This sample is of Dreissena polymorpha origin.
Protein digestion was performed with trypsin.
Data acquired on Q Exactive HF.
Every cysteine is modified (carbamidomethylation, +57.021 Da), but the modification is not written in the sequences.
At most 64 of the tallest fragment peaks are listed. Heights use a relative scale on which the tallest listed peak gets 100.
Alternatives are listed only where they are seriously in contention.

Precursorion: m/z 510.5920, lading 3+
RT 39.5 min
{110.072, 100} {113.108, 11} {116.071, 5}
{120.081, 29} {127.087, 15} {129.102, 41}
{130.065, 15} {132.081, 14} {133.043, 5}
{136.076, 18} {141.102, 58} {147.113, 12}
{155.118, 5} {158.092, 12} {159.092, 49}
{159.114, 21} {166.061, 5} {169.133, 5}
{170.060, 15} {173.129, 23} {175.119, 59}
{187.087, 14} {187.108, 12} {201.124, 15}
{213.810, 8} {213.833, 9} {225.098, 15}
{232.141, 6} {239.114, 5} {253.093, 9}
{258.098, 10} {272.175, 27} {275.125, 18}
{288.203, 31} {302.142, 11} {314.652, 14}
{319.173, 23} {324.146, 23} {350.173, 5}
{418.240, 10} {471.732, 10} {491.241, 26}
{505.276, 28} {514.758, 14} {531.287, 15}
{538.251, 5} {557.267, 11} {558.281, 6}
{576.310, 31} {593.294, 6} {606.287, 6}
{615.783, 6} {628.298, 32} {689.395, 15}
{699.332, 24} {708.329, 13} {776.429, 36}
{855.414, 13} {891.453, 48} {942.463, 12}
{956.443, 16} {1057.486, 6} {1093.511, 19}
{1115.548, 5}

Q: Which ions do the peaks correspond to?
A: y1 +R (175.119), y3 +GS (319.173), y4 +V (418.240), y5 +S (505.276), y6 +A (576.310), y7 +L (689.395), y8 +S (776.429), y9 +D (891.453), y10^2+ +H (514.758), y11 +S (1115.548), y11^2+ (558.281), y12^2+ +D (615.783), b2 +LS (201.124), y1-NH3 (158.092), y3-NH3 (302.142), a2 (173.129), immonium H (110.072)

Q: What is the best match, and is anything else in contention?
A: LSVDSHDSLASVGSR (confident)